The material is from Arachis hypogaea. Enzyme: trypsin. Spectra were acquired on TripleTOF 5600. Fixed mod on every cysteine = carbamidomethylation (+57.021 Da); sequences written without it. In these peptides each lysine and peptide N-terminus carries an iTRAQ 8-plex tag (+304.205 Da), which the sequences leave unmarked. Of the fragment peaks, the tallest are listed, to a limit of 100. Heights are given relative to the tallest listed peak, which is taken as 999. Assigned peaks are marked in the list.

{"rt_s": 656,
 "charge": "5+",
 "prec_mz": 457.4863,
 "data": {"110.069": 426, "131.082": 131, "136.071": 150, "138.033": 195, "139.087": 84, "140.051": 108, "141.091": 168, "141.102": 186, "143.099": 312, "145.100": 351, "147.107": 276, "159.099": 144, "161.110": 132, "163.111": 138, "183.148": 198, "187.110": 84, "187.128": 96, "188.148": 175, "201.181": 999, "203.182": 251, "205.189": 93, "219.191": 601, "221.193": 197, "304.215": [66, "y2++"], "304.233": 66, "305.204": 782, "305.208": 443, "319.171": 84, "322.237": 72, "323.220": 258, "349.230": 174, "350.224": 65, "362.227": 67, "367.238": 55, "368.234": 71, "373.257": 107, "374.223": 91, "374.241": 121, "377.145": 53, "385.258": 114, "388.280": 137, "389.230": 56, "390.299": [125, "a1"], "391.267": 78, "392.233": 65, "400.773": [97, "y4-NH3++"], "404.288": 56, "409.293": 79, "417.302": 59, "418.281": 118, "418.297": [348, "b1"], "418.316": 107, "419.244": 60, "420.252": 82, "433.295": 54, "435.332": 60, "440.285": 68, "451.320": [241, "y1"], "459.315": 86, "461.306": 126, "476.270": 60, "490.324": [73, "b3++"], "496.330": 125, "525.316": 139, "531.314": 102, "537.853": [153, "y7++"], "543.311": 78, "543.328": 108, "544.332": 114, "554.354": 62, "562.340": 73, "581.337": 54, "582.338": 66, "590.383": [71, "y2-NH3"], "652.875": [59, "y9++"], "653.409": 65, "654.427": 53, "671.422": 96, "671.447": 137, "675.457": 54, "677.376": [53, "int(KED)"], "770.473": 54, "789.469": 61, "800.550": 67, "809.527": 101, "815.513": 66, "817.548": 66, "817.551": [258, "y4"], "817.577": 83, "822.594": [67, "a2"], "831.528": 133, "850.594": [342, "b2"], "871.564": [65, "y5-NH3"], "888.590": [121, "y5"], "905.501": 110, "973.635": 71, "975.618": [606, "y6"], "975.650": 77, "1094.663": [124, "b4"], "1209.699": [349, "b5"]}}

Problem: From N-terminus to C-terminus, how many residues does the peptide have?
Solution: 12 residues long.

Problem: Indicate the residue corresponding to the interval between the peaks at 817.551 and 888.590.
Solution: Between the peaks lies a gap of 71.039, matching alanine (A), for which the residue mass is 71.037.

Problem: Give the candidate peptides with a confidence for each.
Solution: {"IKEDDVSAPLRK": "very strong"}

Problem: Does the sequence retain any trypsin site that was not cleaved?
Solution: n = 2; after K2 and R11.

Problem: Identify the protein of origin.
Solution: Prolyl endopeptidase (Ahy_B09g099617, A0A444XV98), residues 139 to 150; the same sequence is also encoded elsewhere (other genes: 2).